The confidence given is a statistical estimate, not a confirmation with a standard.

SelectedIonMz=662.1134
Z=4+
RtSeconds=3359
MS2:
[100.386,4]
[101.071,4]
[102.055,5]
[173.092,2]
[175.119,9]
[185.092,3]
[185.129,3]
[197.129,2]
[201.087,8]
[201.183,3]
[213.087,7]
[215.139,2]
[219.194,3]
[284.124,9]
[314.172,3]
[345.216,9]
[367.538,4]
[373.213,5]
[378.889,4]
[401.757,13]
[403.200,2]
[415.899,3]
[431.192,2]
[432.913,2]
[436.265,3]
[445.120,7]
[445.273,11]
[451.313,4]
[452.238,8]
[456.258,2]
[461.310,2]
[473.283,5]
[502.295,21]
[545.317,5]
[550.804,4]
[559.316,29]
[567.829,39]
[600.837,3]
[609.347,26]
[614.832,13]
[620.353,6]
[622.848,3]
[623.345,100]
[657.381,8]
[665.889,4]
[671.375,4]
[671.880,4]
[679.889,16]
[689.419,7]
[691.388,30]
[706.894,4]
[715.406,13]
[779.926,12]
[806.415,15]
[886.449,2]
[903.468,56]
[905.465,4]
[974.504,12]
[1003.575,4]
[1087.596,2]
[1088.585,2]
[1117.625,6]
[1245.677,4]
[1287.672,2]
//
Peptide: (itraq8)-RIDLSNNQIAEIAPDAFQGLR (almost certain)
Mods: an iTRAQ 8-plex tag on the N-terminus | Molecular formula: C108[13C]7H189N34[15N]O36 | Monoisotopic mass: 2644.4240 Da | Cleavages seen: 17 of 20 | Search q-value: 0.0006
Ion assignments: 101.071 = immonium Q, 102.055 = immonium E, 173.092 = internal-AE-CO, 175.119 = y1, 185.092 = internal-PD-CO, 185.129 = internal-IA, 201.087 = internal-AE, 213.087 = internal-PD, 284.124 = internal-APD, 314.172 = internal-IAE, 401.757 = b4++, 431.192 = internal-PDAF, 436.265 = b5-H2O++, 445.273 = b5++, 452.238 = y8++, 456.258 = y4-NH3, 461.310 = b1, 473.283 = y4, 502.295 = b6++, 550.804 = b7-NH3++, 559.316 = b7++, 614.832 = b8-NH3++, 620.353 = y5, 623.345 = b8++, 671.375 = b9-NH3++, 671.880 = b9-NH3++ iso1, 679.889 = b9++, 689.419 = b3, 691.388 = y6, 706.894 = b10-NH3++, 715.406 = b10++, 779.926 = b11++, 806.415 = y7, 886.449 = y8-NH3, 903.468 = y8, 974.504 = y9, 1003.575 = b6, 1087.596 = y10, 1088.585 = y10 iso1, 1117.625 = b7, 1245.677 = b8, 1287.672 = y12

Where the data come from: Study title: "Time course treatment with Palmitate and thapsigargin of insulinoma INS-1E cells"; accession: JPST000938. The sample under study is from Rattus rattus. Experimental condition: material: INS-1E insulinoma cells; strain: INS-1E. For digestion, trypsin was used. Tandem mass spectra were obtained on LTQ Orbitrap Velos by means of HCD fragmentation.